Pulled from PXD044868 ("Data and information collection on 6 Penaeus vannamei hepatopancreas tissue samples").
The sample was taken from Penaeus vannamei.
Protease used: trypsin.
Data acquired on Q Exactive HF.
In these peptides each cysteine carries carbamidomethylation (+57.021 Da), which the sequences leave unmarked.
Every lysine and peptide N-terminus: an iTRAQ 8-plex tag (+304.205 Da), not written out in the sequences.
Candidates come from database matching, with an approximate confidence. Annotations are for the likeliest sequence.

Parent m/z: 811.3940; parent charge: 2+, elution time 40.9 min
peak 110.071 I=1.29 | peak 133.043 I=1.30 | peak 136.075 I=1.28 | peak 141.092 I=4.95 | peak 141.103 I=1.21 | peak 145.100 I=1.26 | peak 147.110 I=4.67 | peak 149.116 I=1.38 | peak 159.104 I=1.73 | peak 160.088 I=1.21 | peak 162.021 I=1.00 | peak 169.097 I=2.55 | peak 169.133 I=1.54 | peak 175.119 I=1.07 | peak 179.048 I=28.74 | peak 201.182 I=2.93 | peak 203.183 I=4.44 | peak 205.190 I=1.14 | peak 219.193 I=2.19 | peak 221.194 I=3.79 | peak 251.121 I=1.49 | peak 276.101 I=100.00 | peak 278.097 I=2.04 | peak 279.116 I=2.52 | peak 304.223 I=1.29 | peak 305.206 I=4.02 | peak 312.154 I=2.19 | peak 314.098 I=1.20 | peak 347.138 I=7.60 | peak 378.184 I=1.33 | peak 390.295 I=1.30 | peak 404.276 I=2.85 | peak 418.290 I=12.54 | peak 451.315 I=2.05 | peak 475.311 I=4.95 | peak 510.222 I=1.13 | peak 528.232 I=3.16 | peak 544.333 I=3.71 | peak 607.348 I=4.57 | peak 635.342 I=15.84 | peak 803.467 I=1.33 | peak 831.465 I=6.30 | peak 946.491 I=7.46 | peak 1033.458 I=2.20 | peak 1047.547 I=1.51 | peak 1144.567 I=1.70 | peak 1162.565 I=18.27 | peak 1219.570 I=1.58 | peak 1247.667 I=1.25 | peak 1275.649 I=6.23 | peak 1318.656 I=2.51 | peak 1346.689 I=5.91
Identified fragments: y2 276.101, y1 179.048, b8 1162.565, b3 635.342, b1 418.290, y3 347.138, b6 946.491, b5 831.465, b9 1275.649, b10 1346.689, b2 475.311, a3 607.348, internal AP 169.097, internal PVD 312.154, b8-H2O 1144.567, b7 1047.547, a5 803.467, a1 390.295, immonium C(cam) 133.043, internal AP-CO 141.103
Ranking:
1. LGCPVDTDIAPC: almost certain
Modifications: only the fixed ones
Calculated monoisotopic mass: 1620.7794 Da
Explained intensity: 77%
Bonds covered: 10 of 11
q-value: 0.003
From protein: Oplophorus-luciferin 2-monooxygenase non-catalytic subunit (C7M84_006062, A0A423TG08)
Residues: 36-47
Observed mass: 1620.773 Da
Cleavage: one end was not made by the enzyme